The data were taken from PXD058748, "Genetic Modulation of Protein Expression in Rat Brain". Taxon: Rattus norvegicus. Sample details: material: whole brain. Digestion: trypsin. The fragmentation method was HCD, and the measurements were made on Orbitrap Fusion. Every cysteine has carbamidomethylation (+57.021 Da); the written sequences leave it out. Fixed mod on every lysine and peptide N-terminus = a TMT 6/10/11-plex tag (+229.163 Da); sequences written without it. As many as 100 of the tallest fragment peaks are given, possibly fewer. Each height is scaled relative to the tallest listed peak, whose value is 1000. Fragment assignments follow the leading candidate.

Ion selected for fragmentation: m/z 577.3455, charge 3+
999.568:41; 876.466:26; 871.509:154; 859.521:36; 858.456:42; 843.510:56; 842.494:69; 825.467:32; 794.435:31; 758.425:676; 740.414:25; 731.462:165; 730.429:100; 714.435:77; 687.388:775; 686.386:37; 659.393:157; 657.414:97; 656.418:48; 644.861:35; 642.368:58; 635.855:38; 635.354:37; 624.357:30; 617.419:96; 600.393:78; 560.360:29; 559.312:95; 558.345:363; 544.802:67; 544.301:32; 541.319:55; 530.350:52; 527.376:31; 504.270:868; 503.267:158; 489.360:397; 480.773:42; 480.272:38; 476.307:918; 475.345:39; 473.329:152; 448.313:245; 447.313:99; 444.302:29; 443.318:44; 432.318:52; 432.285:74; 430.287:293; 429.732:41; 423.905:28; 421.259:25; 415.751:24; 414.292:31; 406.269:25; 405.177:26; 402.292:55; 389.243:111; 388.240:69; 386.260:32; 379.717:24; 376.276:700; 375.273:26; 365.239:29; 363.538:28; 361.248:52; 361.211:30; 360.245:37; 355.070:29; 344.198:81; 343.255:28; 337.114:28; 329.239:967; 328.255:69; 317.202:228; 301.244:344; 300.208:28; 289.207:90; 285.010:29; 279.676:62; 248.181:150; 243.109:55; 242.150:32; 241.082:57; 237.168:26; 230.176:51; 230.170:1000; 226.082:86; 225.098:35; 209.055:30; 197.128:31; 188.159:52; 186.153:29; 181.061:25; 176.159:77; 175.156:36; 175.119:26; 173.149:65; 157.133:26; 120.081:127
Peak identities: y1 +K 376.276 | y2 +L 489.360 | y3 +Q 617.419 | y4 +N 731.462 | y5 +Q 859.521 | b1 +S 317.202 | b2 +L 430.287 | b3 +Q 558.345 | b4 +E 687.388 | b5 +A 758.425 | b6 +L 871.509 | b7 +Q 999.568 | y3-NH3 600.393 | y4-NH3 714.435 | y5-NH3 842.494 | y9-NH3++ 642.368 | b3-NH3 541.319 | b5-H2O 740.414 | a1 289.207 | a2 402.292 | a3 530.350 | a4 659.393 | a5 730.429 | a6 843.510 | tag ion 230.170
Best candidate: SLQEALQNQLK - near certain, 99%
PTMs: only the fixed ones
Monoisotopic mass: 1729.0140 Da
Precursor mass error: +0.4 ppm
Bond coverage: 10 of 10
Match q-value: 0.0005
Protein: Leucine zipper protein 2 (Luzp2, A0ABK0LMJ2)
Protein's organism: Rattus norvegicus
Precursor neutral mass: 1729.015 Da